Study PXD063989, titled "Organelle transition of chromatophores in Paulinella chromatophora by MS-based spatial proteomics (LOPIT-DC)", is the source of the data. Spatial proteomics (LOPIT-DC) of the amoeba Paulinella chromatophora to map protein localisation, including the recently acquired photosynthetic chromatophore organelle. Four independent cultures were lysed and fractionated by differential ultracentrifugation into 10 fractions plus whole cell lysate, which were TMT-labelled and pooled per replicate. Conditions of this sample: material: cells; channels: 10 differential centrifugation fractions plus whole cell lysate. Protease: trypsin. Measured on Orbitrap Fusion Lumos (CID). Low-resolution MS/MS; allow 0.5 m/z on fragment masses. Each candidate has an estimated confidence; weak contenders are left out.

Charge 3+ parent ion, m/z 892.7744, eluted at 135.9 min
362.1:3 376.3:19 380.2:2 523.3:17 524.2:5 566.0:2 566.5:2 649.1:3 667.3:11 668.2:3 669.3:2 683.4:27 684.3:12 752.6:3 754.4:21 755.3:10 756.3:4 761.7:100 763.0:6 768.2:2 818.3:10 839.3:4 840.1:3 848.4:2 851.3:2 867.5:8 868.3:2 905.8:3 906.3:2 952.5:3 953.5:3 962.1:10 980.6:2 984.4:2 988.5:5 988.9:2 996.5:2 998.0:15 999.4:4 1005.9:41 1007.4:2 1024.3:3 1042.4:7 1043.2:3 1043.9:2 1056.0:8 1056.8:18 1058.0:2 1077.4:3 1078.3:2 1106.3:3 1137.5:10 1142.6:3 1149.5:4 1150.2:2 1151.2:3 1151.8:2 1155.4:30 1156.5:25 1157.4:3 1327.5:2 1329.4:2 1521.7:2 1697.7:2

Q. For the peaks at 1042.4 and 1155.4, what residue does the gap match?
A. Gap: 113.0 | Match: leucine or isoleucine (L/I) | Residue mass: 113.1

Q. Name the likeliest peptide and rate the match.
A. DTYWTPDYIPLDTDLLAC[Carbamidomethyl]FK[TMT6plex] (confidence 0.99)

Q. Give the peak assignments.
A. 376.3 y1, 523.3 y2, 754.4 y4, 867.5 y5, 980.6 y6, 761.7 y11^2+, 818.3 y12^2+, 1005.9 y15^2+, 1056.0 y16^2+, 380.2 b3, 566.0 b4, 667.3 b5, 1042.4 b8, 1155.4 b9, 962.1 b16^2+, 1077.4 b18^2+, 1151.2 b19^2+, 996.5 y15-H2O^2+, 362.1 b3-H2O, 649.1 b5-H2O, 1137.5 b9-H2O, 988.5 b17-H2O^2+, 683.4 y3 or b11^2+, 524.2 y2 isotope, 668.2 b5 isotope, 755.3 y4 isotope, 868.3 y5 isotope, 1043.2 b8 isotope, 1156.5 b9 isotope

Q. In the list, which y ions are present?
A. y1, y2, y4, y5, y6, y11, y12, y15 and y16.

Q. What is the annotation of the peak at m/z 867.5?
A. You are looking at y5 at m/z 867.5, which corresponds to the last 5 residues (LACFK), charge 1+.